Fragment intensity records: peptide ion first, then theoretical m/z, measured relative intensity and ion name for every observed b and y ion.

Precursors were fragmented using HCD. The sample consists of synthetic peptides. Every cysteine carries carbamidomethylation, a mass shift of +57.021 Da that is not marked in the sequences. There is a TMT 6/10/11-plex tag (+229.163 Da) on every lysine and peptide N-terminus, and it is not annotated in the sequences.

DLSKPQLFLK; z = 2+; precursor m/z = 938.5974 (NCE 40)
345.197 <740> = b1+;
376.276 <990> = y1+;
458.281 <290> = b2+;
489.360 <380> = y2+;
545.313 <200> = b3+;
564.345 <270> = b6++;
636.428 <440> = y3+;
749.512 <340> = y4+;
766.502 <180> = y9++;
902.571 <740> = b4+;
974.624 <1000> = y6+;
1127.682 <150> = b6+;
1240.767 <170> = b7+

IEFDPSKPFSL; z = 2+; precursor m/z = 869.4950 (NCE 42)
219.134 <30> = y2+;
343.254 <390> = b1+;
366.202 <30> = y3+;
463.255 <70> = y4+;
472.297 <520> = b2+;
619.365 <130> = b3+;
638.371 <140> = b7++;
686.897 <20> = b8++;
734.392 <1000> = b4+;
760.432 <30> = b9++;
803.948 <10> = b10++;
820.513 <80> = y5+;
831.445 <30> = b5+;
907.545 <20> = y6+;
918.477 <50> = b6+;
1004.598 <270> = y7+;
1119.625 <50> = y8+;
1266.693 <10> = y9+;
1395.736 <10> = y10+

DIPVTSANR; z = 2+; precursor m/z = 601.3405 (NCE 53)
175.119 <250> = y1+;
289.162 <30> = y2+;
345.197 <1000> = b1+;
360.199 <30> = y3+;
447.231 <30> = y4+;
458.281 <390> = b2+;
548.279 <20> = y5+;
555.334 <60> = b3+;
654.402 <40> = b4+;
744.400 <20> = y7+;
857.484 <20> = y8+

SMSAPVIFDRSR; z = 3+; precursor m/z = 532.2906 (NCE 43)
175.119 <220> = y1+;
209.630 <320> = y3++;
262.151 <220> = y2+;
267.143 <30> = y4++;
317.202 <130> = b1+;
340.677 <40> = y5++;
397.219 <60> = y6++;
418.252 <160> = y3+;
446.754 <10> = y7++;
448.243 <190> = b2+;
495.280 <170> = y8++;
530.799 <30> = y9++;
533.279 <20> = y4+;
535.275 <560> = b3+;
574.315 <40> = y10++;
606.312 <1000> = b4+;
639.835 <40> = y11++;
667.360 <20> = b10++;
680.347 <40> = y5+;
703.365 <70> = b5+;
710.876 <20> = b11++;
793.432 <30> = y6+;
802.433 <120> = b6+;
892.500 <10> = y7+;
915.517 <10> = b7+;
989.553 <30> = y8+

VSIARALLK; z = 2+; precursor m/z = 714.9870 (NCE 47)
329.239 <860> = b1+;
376.276 <630> = y1+;
378.750 <70> = b5++;
414.269 <20> = b6++;
416.271 <1000> = b2+;
450.813 <30> = y6++;
470.811 <20> = b7++;
489.360 <310> = y2+;
507.355 <20> = y7++;
529.355 <530> = b3+;
550.871 <20> = y8++;
600.392 <400> = b4+;
602.444 <160> = y3+;
673.481 <220> = y4+;
756.493 <170> = b5+;
827.530 <40> = b6+;
940.614 <50> = b7+;
1053.698 <80> = b8+;
1100.735 <80> = y8+

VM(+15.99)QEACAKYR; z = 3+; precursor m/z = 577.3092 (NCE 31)
175.119 <290> = y1+;
329.239 <170> = b1+;
338.182 <40> = y2+;
383.742 <60> = y4++;
463.758 <40> = y5++;
476.274 <60> = b2+;
499.276 <1000> = y6++;
563.797 <50> = y7++;
604.333 <90> = b3+;
627.827 <100> = y8++;
696.873 <190> = b8++;
701.344 <180> = y9++;
733.375 <280> = b4+;
766.477 <30> = y4+;
778.404 <230> = b9++;
804.412 <90> = b5+;
926.508 <40> = y5+;
997.545 <20> = y6+

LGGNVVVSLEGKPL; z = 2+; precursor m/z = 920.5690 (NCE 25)
229.155 <10> = y2+;
343.254 <60> = b1+;
400.276 <20> = b2+;
457.297 <10> = b3+;
571.340 <30> = b4+;
586.413 <10> = y3+;
643.434 <110> = y4+;
670.409 <70> = b5+;
769.477 <80> = b6+;
772.477 <40> = y5+;
806.495 <1000> = b12++;
855.022 <20> = b13++;
868.545 <90> = b7+;
885.561 <20> = y6+;
955.577 <20> = b8+;
972.593 <80> = y7+;
1071.661 <50> = y8+;
1170.729 <40> = y9+;
1197.704 <60> = b10+;
1497.884 <30> = y13+

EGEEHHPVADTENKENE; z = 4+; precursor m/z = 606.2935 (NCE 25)
148.060 <458> = y1+;
262.103 <625> = y2+;
391.146 <167> = y3+;
444.212 <125> = b10+++;
474.722 <417> = b6++;
477.895 <292> = b11+++;
520.909 <500> = b12+++;
558.923 <167> = b13+++;
665.815 <500> = b10++;
678.009 <1000> = b14+++;
716.339 <750> = b11++;
721.024 <708> = b15+++;
780.860 <500> = b12++;
862.447 <208> = y5+

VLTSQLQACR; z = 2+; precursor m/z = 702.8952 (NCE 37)
175.119 <630> = y1+;
329.239 <960> = b1+;
335.150 <100> = y2+;
406.187 <140> = y3+;
442.323 <470> = b2+;
534.245 <130> = y4+;
543.370 <320> = b3+;
630.402 <220> = b4+;
647.329 <120> = y5+;
758.461 <770> = b5+;
775.388 <120> = y6+;
862.420 <290> = y7+;
871.545 <360> = b6+;
963.468 <570> = y8+;
999.604 <280> = b7+;
1070.641 <120> = b8+;
1076.552 <1000> = y9+